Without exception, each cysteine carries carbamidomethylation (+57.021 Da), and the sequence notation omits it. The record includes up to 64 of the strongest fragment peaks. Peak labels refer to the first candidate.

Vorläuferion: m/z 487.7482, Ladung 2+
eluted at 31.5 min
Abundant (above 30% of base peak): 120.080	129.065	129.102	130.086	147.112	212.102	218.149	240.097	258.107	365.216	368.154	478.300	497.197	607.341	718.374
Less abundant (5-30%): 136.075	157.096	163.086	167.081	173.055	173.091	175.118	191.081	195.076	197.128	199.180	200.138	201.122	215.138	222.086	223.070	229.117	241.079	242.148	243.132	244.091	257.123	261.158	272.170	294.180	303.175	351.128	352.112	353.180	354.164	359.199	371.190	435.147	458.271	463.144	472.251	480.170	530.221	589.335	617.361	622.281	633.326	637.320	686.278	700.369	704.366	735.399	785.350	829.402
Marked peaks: y1 at 147.112, y2 at 218.149, y3 at 365.216, y4 at 478.300, y5 at 607.341, y6 at 735.399, b2 at 240.097, b3 at 368.154, b4 at 497.197, y1-H2O at 129.102, y1-NH3 at 130.086, y2-H2O at 200.138, y2-NH3 at 201.122, y5-H2O at 589.335, y6-NH3 at 718.374, y6-H2O^2 at 359.199, b2-H2O at 222.086, b2-NH3 at 223.070, b3-NH3 at 351.128, b4-NH3 at 480.170, a2 at 212.102, int. EL-CO at 215.138, int. EL at 243.132, int. QQ at 257.123, int. QE at 258.107, int. LF at 261.158, int. QEL-H2O at 353.180, int. QEL at 371.190, immonium F at 120.080
Possible identities:
#1 [Gln->pyro-Glu]-QQQELFAK	very high
Formula: C44H67N11O14
Precursor error: -5.2 ppm
Protein match: Protein Dr1 (DR1, Q01658)
Residues: 121-128
Taxon: Homo sapiens

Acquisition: Organism: Homo sapiens. Sample details: run type: fraction series; strain: HEK293; material: cells; dose: 1 mg peptide; fraction: 01. The enzyme used for digestion was trypsin. Fragmentation: HCD.